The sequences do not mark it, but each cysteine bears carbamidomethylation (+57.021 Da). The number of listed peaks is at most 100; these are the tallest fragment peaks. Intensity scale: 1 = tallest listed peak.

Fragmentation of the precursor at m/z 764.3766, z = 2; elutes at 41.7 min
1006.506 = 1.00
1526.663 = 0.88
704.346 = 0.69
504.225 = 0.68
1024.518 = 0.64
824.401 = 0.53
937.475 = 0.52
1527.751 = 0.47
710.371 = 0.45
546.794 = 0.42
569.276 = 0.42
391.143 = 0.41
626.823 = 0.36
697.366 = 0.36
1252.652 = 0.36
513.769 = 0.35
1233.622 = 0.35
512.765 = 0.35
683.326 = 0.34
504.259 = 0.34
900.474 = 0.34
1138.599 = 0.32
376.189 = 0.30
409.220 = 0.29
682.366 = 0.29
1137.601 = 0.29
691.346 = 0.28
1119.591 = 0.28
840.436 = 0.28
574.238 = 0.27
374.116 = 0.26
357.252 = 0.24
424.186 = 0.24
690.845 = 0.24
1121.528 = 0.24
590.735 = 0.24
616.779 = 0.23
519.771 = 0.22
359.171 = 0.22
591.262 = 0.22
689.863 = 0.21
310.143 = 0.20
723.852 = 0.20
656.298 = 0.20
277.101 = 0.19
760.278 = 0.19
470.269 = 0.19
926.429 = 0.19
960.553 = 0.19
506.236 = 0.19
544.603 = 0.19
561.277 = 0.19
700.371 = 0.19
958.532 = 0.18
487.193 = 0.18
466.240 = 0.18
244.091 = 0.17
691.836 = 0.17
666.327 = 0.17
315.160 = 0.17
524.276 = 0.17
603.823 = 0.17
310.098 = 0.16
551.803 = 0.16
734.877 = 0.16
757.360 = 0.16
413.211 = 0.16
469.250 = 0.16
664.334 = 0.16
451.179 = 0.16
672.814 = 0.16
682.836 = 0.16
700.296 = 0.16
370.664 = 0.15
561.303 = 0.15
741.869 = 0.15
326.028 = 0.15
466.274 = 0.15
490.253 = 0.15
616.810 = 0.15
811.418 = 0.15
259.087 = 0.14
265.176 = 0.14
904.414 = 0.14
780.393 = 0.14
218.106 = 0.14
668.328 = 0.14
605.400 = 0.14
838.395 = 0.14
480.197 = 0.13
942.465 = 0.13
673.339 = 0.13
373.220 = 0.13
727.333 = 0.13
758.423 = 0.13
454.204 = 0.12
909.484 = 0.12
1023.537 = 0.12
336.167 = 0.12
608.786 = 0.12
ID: THAVGPFNLSINEE, 0.99
Elemental formula: C67H102N18O23
Theoretical neutral mass: 1526.7365 Da
Bond coverage: 9 of 13
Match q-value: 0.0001
Organism: Caulobacter vibrioides
Termini: one end was not made by the enzyme
Assignments:
* 277.10 = y2
* 359.17 = internal PFN
* 374.12 = y3-17
* 391.14 = y3
* 409.22 = b4
* 466.24 = b5
* 469.25 = b9^2
* 504.23 = y4
* 504.26 = b10-17^2
* 512.77 = b10^2
* 574.24 = y5-17
* 591.26 = y5
* 682.37 = a7
* 690.85 = b13^2
* 691.35 = b13^2+i
* 704.35 = y6
* 710.37 = b7
* 824.40 = b8
* 937.48 = b9
* 1006.51 = b10-18
* 1024.52 = b10
* 1119.59 = b11-18
* 1137.60 = b11
* 1138.60 = b11+i
* 1233.62 = b12-18

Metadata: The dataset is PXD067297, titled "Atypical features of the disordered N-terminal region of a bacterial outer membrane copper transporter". Source organism: Caulobacter vibrioides NA1000. The sample: strain: NA1000; medium: PYE. Proteins were digested with trypsin. The instrument in this experiment was timsTOF Pro.